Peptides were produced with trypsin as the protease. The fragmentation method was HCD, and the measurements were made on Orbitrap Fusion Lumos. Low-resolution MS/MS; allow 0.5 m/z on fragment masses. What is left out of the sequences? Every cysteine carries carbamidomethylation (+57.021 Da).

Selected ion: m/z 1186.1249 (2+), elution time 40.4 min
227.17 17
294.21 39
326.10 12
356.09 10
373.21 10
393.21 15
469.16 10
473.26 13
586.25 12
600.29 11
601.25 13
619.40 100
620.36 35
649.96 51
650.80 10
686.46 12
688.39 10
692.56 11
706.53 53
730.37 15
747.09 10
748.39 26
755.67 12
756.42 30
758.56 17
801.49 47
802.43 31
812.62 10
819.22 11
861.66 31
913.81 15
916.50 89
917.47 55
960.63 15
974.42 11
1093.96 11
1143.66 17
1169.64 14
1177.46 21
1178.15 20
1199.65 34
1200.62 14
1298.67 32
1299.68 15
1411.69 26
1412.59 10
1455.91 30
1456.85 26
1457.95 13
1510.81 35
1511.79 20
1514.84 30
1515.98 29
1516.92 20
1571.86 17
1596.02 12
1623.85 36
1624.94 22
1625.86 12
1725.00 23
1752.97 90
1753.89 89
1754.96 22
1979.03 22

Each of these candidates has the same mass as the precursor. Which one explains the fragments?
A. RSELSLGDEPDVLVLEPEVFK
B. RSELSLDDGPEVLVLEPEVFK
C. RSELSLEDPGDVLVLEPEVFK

Option B. Counting the matched b and y ions gives 21 for A, 23 for B and 20 for C.

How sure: 99%
Assigned peaks: 619.40 is y5; 1752.97 is b16; 1753.89 is b16 13C; 916.50 is b8; 917.47 is b8 13C; 706.53 is b13 2+; 649.96 is b12 2+; 801.49 is b7; 294.21 is y2; 1623.85 is b15; 620.36 is y5 13C; 1510.81 is b14; 1199.65 is b11; 1298.67 is b12; 861.66 is y7; 802.43 is b7 13C; 1455.91 is y13; 748.39 is y6; 1456.85 is y13 13C; 1411.69 is b13; 1725.00 is a16; 1979.03 is b18; 1624.94 is b15 13C; 1177.46 is precursor-H2O 2+; 1511.79 is b14 13C; 227.17 is b2-NH3; 960.63 is y8; 393.21 is y3; 1299.68 is b12 13C; 730.37 is y6-H2O; 1200.62 is b11 13C; 686.46 is b6; 600.29 is b11 2+; 1412.59 is b13 13C; 469.16 is b4-NH3; 373.21 is b3; 356.09 is b3-NH3; 812.62 is b15 2+